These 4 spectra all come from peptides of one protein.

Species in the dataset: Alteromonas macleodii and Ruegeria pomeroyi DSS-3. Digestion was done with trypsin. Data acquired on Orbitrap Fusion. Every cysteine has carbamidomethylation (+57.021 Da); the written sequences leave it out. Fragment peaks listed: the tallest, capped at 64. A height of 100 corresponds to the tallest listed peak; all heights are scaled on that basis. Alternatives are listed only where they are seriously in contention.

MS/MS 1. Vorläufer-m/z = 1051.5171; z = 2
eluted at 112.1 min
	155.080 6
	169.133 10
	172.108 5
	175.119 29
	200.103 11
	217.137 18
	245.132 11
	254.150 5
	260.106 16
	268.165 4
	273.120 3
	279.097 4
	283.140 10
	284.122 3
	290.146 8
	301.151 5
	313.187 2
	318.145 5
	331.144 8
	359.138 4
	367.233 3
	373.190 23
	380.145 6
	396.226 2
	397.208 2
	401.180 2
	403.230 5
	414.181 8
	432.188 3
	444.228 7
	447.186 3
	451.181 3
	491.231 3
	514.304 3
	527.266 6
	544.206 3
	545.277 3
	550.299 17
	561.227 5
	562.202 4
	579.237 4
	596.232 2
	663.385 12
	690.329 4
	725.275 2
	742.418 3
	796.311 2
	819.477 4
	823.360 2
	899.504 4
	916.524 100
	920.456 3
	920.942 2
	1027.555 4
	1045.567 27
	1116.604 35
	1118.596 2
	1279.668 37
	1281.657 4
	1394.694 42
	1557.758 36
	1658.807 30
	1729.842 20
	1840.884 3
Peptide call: IMQATYDYAEPGVIFIDR (confidence 99%)
Labelled peaks:
	155.080 6 [internal-PG]
	169.133 10 [unknown]
	172.108 5 [internal-QA-CO]
	175.119 29 [y1]
	200.103 11 [internal-QA]
	217.137 18 [a2]
	245.132 11 [b2]
	254.150 5 [internal-PGV]
	260.106 16 [internal-MQ]
	268.165 4 [unknown]
	273.120 3 [y2-NH3]
	279.097 4 [internal-YD]
	283.140 10 [internal-QAT-H2O]
	284.122 3 [internal-EPG]
	290.146 8 [y2]
	301.151 5 [internal-QAT]
	313.187 2 [unknown]
	318.145 5 [unknown]
	331.144 8 [internal-MQA]
	359.138 4 [unknown]
	367.233 3 [internal-PGVI]
	373.190 23 [b3]
	380.145 6 [internal-TYD]
	396.226 2 [unknown]
	397.208 2 [unknown]
	401.180 2 [unknown]
	403.230 5 [y3]
	414.181 8 [unknown]
	432.188 3 [internal-MQAT]
	444.228 7 [b4]
	447.186 3 [unknown]
	451.181 3 [internal-ATYD]
	491.231 3 [unknown]
	514.304 3 [internal-PGVIF]
	527.266 6 [b5-H2O]
	544.206 3 [unknown]
	545.277 3 [b5]
	550.299 17 [y4]
	561.227 5 [unknown]
	562.202 4 [unknown]
	579.237 4 [unknown]
	596.232 2 [unknown]
	663.385 12 [y5]
	690.329 4 [b6-H2O]
	725.275 2 [unknown]
	742.418 3 [unknown]
	796.311 2 [unknown]
	819.477 4 [y7]
	823.360 2 [b7]
	899.504 4 [y8-NH3]
	916.524 100 [y8]
	920.456 3 [y16-H2O++]
	920.942 2 [y16-NH3++]
	1027.555 4 [y9-H2O]
	1045.567 27 [y9]
	1116.604 35 [y10]
	1118.596 2 [unknown]
	1279.668 37 [y11]
	1281.657 4 [unknown]
	1394.694 42 [y12]
	1557.758 36 [y13]
	1658.807 30 [y14]
	1729.842 20 [y15]
	1840.884 3 [y16-NH3]

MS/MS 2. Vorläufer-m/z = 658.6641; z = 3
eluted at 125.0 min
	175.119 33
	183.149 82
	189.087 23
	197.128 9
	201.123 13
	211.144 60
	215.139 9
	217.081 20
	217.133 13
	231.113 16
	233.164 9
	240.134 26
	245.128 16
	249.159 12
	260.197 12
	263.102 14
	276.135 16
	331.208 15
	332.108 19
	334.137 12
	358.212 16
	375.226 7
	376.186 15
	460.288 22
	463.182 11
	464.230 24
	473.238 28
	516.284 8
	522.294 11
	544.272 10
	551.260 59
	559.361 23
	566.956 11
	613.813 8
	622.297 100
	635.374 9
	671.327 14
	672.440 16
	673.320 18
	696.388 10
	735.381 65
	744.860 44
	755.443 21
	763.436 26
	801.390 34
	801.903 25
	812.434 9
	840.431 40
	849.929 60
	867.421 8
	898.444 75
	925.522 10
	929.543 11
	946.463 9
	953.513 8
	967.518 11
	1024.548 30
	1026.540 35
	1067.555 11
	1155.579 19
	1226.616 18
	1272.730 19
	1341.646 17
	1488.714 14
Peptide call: GAFPLFDAEKYLASGTMR (confidence 99%)
Labelled peaks:
	175.119 33 [y1]
	183.149 82 [internal-PL-CO]
	189.087 23 [unknown]
	197.128 9 [unknown]
	201.123 13 [unknown]
	211.144 60 [internal-PL]
	215.139 9 [unknown]
	217.081 20 [unknown]
	217.133 13 [internal-FP-CO]
	231.113 16 [unknown]
	233.164 9 [unknown]
	240.134 26 [unknown]
	245.128 16 [internal-FP]
	249.159 12 [unknown]
	260.197 12 [unknown]
	263.102 14 [internal-FD]
	276.135 16 [b3]
	331.208 15 [unknown]
	332.108 19 [unknown]
	334.137 12 [internal-FDA]
	358.212 16 [internal-FPL]
	375.226 7 [unknown]
	376.186 15 [internal-LFD]
	460.288 22 [unknown]
	463.182 11 [internal-FDAE]
	464.230 24 [y4]
	473.238 28 [internal-PLFD]
	516.284 8 [unknown]
	522.294 11 [unknown]
	544.272 10 [unknown]
	551.260 59 [y5]
	559.361 23 [unknown]
	566.956 11 [y15+++]
	613.813 8 [y11++]
	622.297 100 [y6]
	635.374 9 [unknown]
	671.327 14 [y12++]
	672.440 16 [unknown]
	673.320 18 [internal-PLFDAE]
	696.388 10 [unknown]
	735.381 65 [y7]
	744.860 44 [y13++]
	755.443 21 [unknown]
	763.436 26 [unknown]
	801.390 34 [unknown]
	801.903 25 [unknown]
	812.434 9 [unknown]
	840.431 40 [unknown]
	849.929 60 [y15++]
	867.421 8 [unknown]
	898.444 75 [y8]
	925.522 10 [unknown]
	929.543 11 [unknown]
	946.463 9 [unknown]
	953.513 8 [unknown]
	967.518 11 [unknown]
	1024.548 30 [unknown]
	1026.540 35 [y9]
	1067.555 11 [unknown]
	1155.579 19 [y10]
	1226.616 18 [y11]
	1272.730 19 [unknown]
	1341.646 17 [y12]
	1488.714 14 [y13]

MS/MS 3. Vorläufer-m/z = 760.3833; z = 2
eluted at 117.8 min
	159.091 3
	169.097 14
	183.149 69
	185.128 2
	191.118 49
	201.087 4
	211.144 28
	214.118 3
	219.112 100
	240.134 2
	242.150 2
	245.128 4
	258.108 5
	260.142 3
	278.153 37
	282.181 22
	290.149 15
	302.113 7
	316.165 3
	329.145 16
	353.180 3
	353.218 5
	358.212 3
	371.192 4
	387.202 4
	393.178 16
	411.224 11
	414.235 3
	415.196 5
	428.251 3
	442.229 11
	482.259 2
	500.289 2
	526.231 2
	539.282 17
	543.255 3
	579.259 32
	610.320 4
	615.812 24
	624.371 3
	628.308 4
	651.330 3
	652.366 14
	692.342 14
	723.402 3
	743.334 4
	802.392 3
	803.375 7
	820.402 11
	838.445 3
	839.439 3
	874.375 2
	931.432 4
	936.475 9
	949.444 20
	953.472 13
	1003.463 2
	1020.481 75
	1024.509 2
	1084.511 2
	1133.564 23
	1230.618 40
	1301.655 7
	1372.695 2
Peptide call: FAAPIAEQIWDMK (confidence 99%)
Labelled peaks:
	159.091 3 [imm W]
	169.097 14 [internal-AP]
	183.149 69 [internal-PI-CO]
	185.128 2 [internal-IA]
	191.118 49 [a2]
	201.087 4 [internal-AE]
	211.144 28 [internal-PI]
	214.118 3 [unknown]
	219.112 100 [b2]
	240.134 2 [internal-AAP]
	242.150 2 [internal-QI]
	245.128 4 [unknown]
	258.108 5 [internal-EQ]
	260.142 3 [y2-H2O]
	278.153 37 [y2]
	282.181 22 [internal-API]
	290.149 15 [b3]
	302.113 7 [internal-WD]
	316.165 3 [unknown]
	329.145 16 [internal-AEQ]
	353.180 3 [internal-EQI-H2O]
	353.218 5 [internal-AAPI]
	358.212 3 [unknown]
	371.192 4 [internal-EQI]
	387.202 4 [b4]
	393.178 16 [y3]
	411.224 11 [internal-PIAE]
	414.235 3 [unknown]
	415.196 5 [internal-IWD]
	428.251 3 [unknown]
	442.229 11 [internal-IAEQ]
	482.259 2 [unknown]
	500.289 2 [b5]
	526.231 2 [unknown]
	539.282 17 [internal-PIAEQ]
	543.255 3 [internal-QIWD]
	579.259 32 [y4]
	610.320 4 [unknown]
	615.812 24 [y10++]
	624.371 3 [unknown]
	628.308 4 [unknown]
	651.330 3 [y11++]
	652.366 14 [internal-PIAEQI]
	692.342 14 [y5]
	723.402 3 [unknown]
	743.334 4 [unknown]
	802.392 3 [y6-H2O]
	803.375 7 [y6-NH3]
	820.402 11 [y6]
	838.445 3 [unknown]
	839.439 3 [unknown]
	874.375 2 [unknown]
	931.432 4 [y7-H2O]
	936.475 9 [unknown]
	949.444 20 [y7]
	953.472 13 [unknown]
	1003.463 2 [y8-NH3]
	1020.481 75 [y8]
	1024.509 2 [unknown]
	1084.511 2 [unknown]
	1133.564 23 [y9]
	1230.618 40 [y10]
	1301.655 7 [y11]
	1372.695 2 [y12]

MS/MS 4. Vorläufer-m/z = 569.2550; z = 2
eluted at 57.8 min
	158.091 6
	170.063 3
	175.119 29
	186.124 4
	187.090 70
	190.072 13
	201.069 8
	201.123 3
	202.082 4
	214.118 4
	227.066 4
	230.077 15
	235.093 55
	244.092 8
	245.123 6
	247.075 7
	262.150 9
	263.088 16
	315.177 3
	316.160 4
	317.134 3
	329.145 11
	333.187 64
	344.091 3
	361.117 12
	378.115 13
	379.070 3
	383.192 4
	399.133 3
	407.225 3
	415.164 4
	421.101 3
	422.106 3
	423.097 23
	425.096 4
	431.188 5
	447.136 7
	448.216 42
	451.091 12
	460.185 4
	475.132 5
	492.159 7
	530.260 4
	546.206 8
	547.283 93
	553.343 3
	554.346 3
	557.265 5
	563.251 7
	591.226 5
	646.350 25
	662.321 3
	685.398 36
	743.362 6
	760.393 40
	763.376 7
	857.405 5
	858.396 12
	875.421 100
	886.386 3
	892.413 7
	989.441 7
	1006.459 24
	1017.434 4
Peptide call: MMDNVVDASR (confidence 99%)
Labelled peaks:
	158.091 6 [y1-NH3]
	170.063 3 [unknown]
	175.119 29 [y1]
	186.124 4 [internal-NV-CO]
	187.090 70 [unknown]
	190.072 13 [unknown]
	201.069 8 [unknown]
	201.123 3 [unknown]
	202.082 4 [internal-DN-CO]
	214.118 4 [internal-NV]
	227.066 4 [unknown]
	230.077 15 [internal-DN]
	235.093 55 [a2]
	244.092 8 [unknown]
	245.123 6 [y2-NH3]
	247.075 7 [internal-MD]
	262.150 9 [y2]
	263.088 16 [b2]
	315.177 3 [y3-H2O]
	316.160 4 [y3-NH3]
	317.134 3 [unknown]
	329.145 11 [internal-DNV]
	333.187 64 [y3]
	344.091 3 [unknown]
	361.117 12 [internal-MDN]
	378.115 13 [b3]
	379.070 3 [unknown]
	383.192 4 [unknown]
	399.133 3 [unknown]
	407.225 3 [unknown]
	415.164 4 [unknown]
	421.101 3 [unknown]
	422.106 3 [unknown]
	423.097 23 [unknown]
	425.096 4 [unknown]
	431.188 5 [y4-NH3]
	447.136 7 [unknown]
	448.216 42 [y4]
	451.091 12 [unknown]
	460.185 4 [internal-MDNV]
	475.132 5 [b4-NH3]
	492.159 7 [b4]
	530.260 4 [y5-NH3]
	546.206 8 [unknown]
	547.283 93 [y5]
	553.343 3 [unknown]
	554.346 3 [unknown]
	557.265 5 [unknown]
	563.251 7 [unknown]
	591.226 5 [b5]
	646.350 25 [y6]
	662.321 3 [unknown]
	685.398 36 [unknown]
	743.362 6 [y7-NH3]
	760.393 40 [y7]
	763.376 7 [unknown]
	857.405 5 [y8-H2O]
	858.396 12 [y8-NH3]
	875.421 100 [y8]
	886.386 3 [unknown]
	892.413 7 [unknown]
	989.441 7 [y9-NH3]
	1006.459 24 [y9]
	1017.434 4 [unknown]

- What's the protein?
  Vitamin B12-dependent ribonucleotide reductase (SPO3194, Q5LNK9, Ruegeria pomeroyi).

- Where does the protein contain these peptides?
  FAAPIAEQIWDMK (4-16), IMQATYDYAEPGVIFIDR (232-249), MMDNVVDASR (315-324), GAFPLFDAEKYLASGTMR (390-407).

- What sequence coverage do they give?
  Coverage: 59 of 760 residues, 8%.